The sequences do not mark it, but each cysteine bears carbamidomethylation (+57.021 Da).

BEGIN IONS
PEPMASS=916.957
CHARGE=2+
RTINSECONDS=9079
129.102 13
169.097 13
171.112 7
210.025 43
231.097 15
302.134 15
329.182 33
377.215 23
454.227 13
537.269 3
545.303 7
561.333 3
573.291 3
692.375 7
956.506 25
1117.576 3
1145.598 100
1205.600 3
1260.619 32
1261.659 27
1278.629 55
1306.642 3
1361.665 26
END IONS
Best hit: AVTEATDPDQIMAITTR
Assignment confidence: fairly confident, 90%
Elemental formula: C76H129N21O29S
Calculated mass: 1831.8986 Da
Intensity explained: 52%
Cleavages seen: 7 of 16
Source protein: histidine kinase (PP_3651, Q88GR7)
Location: 167-183
Species: Pseudomonas putida
Measured neutral mass: 1831.899 Da
Ion assignments: 171.11 (b2), 231.10 (int TE), 302.13 (int TEA), 377.22 (y3), 454.23 (b5-18), 561.33 (y5), 573.29 (b6), 692.38 (y6), 1145.60 (y10), 1260.62 (y11), 1361.67 (y12)

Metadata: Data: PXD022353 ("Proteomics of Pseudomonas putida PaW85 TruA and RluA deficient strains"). The sample analysed here came from Pseudomonas putida KT2440. The sample was digested using trypsin. The instrument used was LTQ Orbitrap XL.